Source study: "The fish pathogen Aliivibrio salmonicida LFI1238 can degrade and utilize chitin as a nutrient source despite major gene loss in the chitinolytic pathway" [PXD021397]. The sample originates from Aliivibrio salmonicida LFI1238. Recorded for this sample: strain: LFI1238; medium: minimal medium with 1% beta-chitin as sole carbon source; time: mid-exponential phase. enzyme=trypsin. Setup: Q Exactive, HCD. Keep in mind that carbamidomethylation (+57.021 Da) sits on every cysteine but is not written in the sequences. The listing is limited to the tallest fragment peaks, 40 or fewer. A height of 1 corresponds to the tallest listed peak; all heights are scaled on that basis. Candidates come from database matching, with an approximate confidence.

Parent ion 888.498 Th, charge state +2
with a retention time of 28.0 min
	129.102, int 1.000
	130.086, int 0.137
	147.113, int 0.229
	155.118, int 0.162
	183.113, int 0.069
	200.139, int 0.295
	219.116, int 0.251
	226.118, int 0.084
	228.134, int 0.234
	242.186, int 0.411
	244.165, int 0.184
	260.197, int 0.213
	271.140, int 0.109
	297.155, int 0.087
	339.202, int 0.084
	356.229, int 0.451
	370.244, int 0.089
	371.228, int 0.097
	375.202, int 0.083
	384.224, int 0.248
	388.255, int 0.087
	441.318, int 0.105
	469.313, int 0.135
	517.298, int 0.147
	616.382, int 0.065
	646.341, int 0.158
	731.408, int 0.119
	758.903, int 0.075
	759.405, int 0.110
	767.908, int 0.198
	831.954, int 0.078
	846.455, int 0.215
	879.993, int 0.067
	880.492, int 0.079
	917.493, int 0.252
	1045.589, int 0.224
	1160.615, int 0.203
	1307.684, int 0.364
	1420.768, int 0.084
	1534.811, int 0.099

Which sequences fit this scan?
1. LKNIFDKASIEEQLK | secure, 99%

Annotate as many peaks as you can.
  129.102 y1-H2O
  130.086 y1-NH3
  147.113 y1
  200.139 internal-KA
  228.134 internal-NI
  242.186 b2
  260.197 y2
  339.202 b3-NH3
  356.229 b3
  370.244 y3-H2O
  371.228 y3-NH3
  375.202 internal-NIF
  388.255 y3
  441.318 a4
  469.313 b4
  517.298 y4
  616.382 b5
  646.341 y5
  731.408 b6
  758.903 b13++
  759.405 b13++ isotope
  767.908 y13++
  831.954 y14++
  846.455 y7
  879.993 parent-NH3++
  880.492 parent-NH3++ isotope
  917.493 y8
  1045.589 y9
  1160.615 y10
  1307.684 y11
  1420.768 y12
  1534.811 y13